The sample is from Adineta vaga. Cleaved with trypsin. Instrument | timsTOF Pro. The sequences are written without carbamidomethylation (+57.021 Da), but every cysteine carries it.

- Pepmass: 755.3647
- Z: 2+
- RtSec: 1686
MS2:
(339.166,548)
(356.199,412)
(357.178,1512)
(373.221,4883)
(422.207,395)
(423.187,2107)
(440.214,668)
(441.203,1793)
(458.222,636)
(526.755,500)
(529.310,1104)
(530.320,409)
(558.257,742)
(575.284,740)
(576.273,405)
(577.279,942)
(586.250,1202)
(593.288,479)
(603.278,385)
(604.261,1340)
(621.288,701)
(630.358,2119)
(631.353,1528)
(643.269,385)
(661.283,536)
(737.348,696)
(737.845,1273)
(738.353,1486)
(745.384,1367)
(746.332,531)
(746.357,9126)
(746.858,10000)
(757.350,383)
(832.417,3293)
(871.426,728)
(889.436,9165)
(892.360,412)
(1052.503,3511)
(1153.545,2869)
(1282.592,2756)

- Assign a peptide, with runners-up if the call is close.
  1) QVETYGSDTGIPSR, probability 99%

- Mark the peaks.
  339.17: b3-H2O, 357.18: b3, 440.21: b4-H2O, 441.20: b4-NH3, 458.22: b4, 526.76: y10++, 529.31: y5, 577.28: y11++, 603.28: b5-H2O, 604.26: b5-NH3, 621.29: b5, 630.36: y6, 661.28: b6-NH3, 745.38: y7, 746.36: precursor-H2O++, 746.86: precursor-H2O++ isotope, 832.42: y8, 871.43: y9-H2O, 889.44: y9, 1052.50: y10, 1153.55: y11, 1282.59: y12